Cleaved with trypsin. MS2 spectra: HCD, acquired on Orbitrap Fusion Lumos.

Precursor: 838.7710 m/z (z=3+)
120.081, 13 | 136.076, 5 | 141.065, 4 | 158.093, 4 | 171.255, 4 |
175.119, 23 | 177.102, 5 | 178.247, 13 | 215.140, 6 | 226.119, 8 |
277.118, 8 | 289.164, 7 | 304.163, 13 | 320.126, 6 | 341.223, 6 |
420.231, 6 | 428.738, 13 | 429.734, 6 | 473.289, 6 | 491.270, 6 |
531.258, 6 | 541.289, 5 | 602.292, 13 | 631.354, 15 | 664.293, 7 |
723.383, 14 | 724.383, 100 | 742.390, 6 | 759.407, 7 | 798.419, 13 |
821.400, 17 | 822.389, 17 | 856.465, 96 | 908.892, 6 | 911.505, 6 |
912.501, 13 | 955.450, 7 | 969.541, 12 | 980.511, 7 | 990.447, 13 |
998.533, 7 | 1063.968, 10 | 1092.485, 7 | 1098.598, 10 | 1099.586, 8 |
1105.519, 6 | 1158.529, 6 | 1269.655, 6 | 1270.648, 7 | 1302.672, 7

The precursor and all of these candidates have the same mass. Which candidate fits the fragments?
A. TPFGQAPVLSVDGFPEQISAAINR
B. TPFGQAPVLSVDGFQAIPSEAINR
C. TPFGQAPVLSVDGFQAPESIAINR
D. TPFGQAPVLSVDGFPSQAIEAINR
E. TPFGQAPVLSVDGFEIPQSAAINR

Which one? E, TPFGQAPVLSVDGFEIPQSAAINR. b and y ions matched in the spectrum: 12 for A, 11 for B, 11 for C, 11 for D and 16 for E.

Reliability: confident, 99%
Annotated peaks:
mz,ion
175.119,y1
289.164,y2
473.289,y4
631.354,y6
759.407,y7
856.465,y8
428.738,y8 2+
969.541,y9
1098.598,y10
1302.672,y12
531.258,b5
602.292,b6
798.419,b8
911.505,b9
998.533,b10
1269.655,b13
158.093,y1-NH3
742.390,y7-NH3
541.289,y10-NH3 2+
980.511,b10-H2O
226.119,internal-PQ
277.118,internal-FE
320.126,internal-DGF
120.081,immonium F
1270.648,b13 isotope